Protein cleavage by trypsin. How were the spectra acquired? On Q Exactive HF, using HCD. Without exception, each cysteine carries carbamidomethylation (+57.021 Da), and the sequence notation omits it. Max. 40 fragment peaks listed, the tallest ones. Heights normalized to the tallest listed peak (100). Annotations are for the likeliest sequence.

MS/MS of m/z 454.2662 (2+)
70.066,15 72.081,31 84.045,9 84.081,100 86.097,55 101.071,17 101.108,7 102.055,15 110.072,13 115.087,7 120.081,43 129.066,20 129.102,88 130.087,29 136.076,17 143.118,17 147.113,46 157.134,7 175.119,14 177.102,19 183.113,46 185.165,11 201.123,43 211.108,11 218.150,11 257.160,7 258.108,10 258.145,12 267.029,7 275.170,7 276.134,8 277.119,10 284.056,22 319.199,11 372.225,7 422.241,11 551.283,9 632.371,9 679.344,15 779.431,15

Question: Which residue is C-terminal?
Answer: Lysine (K)

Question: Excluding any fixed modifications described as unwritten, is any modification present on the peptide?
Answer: None.

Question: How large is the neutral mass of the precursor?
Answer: 906.518 Da, which is the difference m/z − 1.00728 multiplied by 2.

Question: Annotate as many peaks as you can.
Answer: y1+ +K 147.113; y2+ +A 218.150; y3+ +T 319.199; y7+ 779.431; y1-H2O+ 129.102; y1-NH3+ 130.087; y2-NH3+ 201.123; y4-H2O+ 372.225; a1+ 101.108; imm. E-H2O 84.045; imm. K-NH3 84.081; imm. L/I 86.097; imm. E 102.055; imm. F 120.081

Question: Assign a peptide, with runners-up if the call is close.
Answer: KFEIATAK
How sure: 0.99

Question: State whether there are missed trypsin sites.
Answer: The sequence shows 1: after K1.